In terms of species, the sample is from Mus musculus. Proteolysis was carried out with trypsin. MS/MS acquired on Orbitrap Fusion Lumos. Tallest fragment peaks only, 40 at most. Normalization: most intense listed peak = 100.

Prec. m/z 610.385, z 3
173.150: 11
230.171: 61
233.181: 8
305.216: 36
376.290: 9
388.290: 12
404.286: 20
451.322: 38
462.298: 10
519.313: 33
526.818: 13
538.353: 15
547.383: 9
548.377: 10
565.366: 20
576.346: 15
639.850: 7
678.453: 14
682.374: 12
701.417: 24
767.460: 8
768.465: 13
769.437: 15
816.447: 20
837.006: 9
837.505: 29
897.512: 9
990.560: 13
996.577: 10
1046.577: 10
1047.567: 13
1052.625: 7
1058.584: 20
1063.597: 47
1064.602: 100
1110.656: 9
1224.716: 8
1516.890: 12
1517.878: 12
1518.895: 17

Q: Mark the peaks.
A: 451.322 = y1; 565.366 = y2; 678.453 = y3; 462.298 = b3++; 1052.625 = b4; 526.818 = b4++; 576.346 = b5++; 305.216 = whole tag

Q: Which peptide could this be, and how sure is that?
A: {"(tmtpro)-AK(tmtpro)DEVINK(tmtpro)": "99%"}

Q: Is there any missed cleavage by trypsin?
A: missed=1; after K2.

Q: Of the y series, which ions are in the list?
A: y1, y2 and y3.

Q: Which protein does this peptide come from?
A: G-protein coupled receptor-associated sorting protein 1 (Gprasp1, Q5U4C1), residues 938 to 945.